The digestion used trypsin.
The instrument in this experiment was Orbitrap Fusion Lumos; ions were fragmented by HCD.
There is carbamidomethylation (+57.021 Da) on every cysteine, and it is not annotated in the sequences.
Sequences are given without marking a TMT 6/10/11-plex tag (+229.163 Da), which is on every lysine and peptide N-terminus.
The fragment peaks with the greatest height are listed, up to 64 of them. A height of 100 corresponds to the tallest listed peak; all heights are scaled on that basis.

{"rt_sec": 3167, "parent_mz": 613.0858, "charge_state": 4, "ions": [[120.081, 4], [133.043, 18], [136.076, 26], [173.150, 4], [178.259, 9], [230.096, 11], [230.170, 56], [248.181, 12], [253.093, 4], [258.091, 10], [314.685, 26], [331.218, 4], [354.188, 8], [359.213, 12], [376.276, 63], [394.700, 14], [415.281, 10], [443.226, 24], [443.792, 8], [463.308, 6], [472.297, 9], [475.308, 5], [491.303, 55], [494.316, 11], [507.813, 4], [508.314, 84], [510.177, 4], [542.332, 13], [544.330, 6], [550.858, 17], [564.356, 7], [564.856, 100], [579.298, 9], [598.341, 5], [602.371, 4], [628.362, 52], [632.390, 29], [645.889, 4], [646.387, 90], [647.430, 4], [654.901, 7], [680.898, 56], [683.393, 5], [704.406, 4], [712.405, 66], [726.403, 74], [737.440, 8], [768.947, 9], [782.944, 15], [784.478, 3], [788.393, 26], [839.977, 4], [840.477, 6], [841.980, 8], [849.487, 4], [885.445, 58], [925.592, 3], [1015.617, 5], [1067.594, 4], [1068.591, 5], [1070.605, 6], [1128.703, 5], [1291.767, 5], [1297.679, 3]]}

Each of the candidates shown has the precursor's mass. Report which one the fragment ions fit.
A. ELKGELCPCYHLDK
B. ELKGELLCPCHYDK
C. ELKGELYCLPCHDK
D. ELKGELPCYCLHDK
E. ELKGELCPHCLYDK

C

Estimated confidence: 99%
What each peak is:
| m/z | ion |
|---|---|
| 376.276 | y1 |
| 491.303 | y2 |
| 628.362 | y3 |
| 314.685 | y3++ |
| 788.393 | y4 |
| 394.700 | y4++ |
| 885.445 | y5 |
| 443.226 | y5++ |
| 359.213 | b1 |
| 472.297 | b2 |
| 415.281 | b3++ |
| 443.792 | b4++ |
| 1015.617 | b5 |
| 508.314 | b5++ |
| 1128.703 | b6 |
| 564.856 | b6++ |
| 1291.767 | b7 |
| 646.387 | b7++ |
| 726.403 | b8++ |
| 782.944 | b9++ |
| 331.218 | a1 |
| 230.096 | internal PC-CO |
| 253.093 | internal HD |
| 258.091 | internal PC |
| 510.177 | internal PCHD |
| 544.330 | internal KGE |
| 133.043 | imm(C(cam)) |
| 136.076 | imm(Y) |
| 230.170 | intact tag |